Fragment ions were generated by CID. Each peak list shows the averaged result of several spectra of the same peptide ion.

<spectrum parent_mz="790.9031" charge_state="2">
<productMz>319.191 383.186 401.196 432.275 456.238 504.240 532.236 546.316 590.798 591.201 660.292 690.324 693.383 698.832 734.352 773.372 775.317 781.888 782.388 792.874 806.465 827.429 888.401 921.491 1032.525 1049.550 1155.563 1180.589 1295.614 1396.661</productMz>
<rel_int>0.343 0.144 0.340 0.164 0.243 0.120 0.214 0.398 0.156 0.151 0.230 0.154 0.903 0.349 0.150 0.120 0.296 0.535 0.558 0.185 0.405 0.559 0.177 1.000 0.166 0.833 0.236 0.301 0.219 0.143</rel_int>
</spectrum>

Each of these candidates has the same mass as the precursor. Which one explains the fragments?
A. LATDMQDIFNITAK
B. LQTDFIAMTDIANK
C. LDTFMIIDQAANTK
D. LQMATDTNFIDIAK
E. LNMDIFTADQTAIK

Result: A, LATDMQDIFNITAK.

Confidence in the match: near certain, 99%
Identified fragments: 319.191 y3; 383.186 b4-H2O; 401.196 b4; 432.275 y4; 504.240 a5; 532.236 b5; 546.316 y5; 590.798 y10++; 660.292 b6; 690.324 y12-NH3++; 693.383 y6; 698.832 y12++; 734.352 y13++; 775.317 b7; 781.888 precursor-H2O++; 782.388 precursor-H2O++ M+1; 806.465 y7; 888.401 b8; 921.491 y8; 1032.525 y9-NH3; 1049.550 y9; 1180.589 y10; 1295.614 y11; 1396.661 y12